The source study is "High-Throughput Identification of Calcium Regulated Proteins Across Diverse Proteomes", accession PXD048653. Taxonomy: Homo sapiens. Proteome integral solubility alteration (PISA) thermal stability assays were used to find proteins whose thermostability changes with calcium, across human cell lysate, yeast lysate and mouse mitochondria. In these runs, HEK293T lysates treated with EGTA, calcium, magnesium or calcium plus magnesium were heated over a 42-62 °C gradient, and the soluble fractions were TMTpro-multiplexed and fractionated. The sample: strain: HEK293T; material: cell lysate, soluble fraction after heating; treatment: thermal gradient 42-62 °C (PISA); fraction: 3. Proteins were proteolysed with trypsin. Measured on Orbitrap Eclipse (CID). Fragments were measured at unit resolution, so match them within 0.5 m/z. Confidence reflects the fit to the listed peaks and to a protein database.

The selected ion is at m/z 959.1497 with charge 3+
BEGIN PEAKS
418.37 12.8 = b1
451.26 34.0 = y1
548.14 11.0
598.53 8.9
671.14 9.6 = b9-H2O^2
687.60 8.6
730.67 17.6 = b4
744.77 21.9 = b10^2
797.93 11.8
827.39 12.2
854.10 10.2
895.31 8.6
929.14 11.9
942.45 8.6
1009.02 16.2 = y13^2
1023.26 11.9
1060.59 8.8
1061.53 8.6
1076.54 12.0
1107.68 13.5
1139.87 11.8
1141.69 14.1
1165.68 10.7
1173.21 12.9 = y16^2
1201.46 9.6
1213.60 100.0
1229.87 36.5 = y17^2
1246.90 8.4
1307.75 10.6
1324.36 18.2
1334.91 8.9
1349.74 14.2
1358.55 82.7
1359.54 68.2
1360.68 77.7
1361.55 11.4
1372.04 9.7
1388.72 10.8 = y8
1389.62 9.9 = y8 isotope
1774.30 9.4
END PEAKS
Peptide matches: {"(+304.21)-LLQAETERLEGWC(+57.02)C(+57.02)QMDK(+304.21)": "fairly high"}
Error: -1.8 ppm
Source protein: Disks large-associated protein 4 (DLGAP4, Q9Y2H0)
Organism: Homo sapiens
Order taken from the database: Q3-A4, T6-E10, G11-D17